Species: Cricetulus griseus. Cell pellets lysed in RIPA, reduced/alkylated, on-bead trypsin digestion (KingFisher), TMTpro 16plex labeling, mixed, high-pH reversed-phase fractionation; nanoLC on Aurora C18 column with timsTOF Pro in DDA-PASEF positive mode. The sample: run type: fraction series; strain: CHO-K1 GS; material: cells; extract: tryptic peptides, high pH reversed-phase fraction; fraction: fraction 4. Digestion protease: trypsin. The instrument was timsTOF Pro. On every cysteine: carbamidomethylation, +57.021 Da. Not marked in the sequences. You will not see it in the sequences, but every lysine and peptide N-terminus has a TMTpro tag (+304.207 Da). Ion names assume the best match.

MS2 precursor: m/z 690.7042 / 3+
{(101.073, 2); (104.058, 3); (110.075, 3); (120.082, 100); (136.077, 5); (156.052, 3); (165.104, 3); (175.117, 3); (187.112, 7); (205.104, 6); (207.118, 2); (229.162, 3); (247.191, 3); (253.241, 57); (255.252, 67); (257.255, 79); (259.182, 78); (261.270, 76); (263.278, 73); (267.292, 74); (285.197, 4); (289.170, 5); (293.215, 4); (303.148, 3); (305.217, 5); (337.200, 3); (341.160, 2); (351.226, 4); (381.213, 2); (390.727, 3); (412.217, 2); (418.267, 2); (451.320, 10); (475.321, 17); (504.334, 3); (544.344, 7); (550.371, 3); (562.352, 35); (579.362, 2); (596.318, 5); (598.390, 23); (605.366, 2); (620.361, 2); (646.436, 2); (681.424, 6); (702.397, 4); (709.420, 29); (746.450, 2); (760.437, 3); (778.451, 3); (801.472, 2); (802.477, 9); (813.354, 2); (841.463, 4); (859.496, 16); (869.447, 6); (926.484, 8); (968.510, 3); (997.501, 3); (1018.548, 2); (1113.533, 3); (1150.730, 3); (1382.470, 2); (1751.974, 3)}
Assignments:
mz,ion
120.082,Imm-F
562.352,b3
709.420,b4
598.390,y2
475.321,b2
859.496,y5
451.320,y1
802.477,y4
926.484,b6
544.344,b3-H2O
869.447,b5
681.424,a4
305.217,tag ion
997.501,b7
Peptide candidates:
1. GLSFCGADVGGFFK (prob. 99%)
PTMs: only the fixed ones; Elemental formula: C83[13C]14H146N18[15N]4O25S; Calculated mass: 2069.0901 Da; Error: +0.3 ppm; Bond coverage: 10 of 13; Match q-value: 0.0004; Specificity: one end was not made by the enzyme; Order taken from the database: G1-L2, D8-V9, G11-F12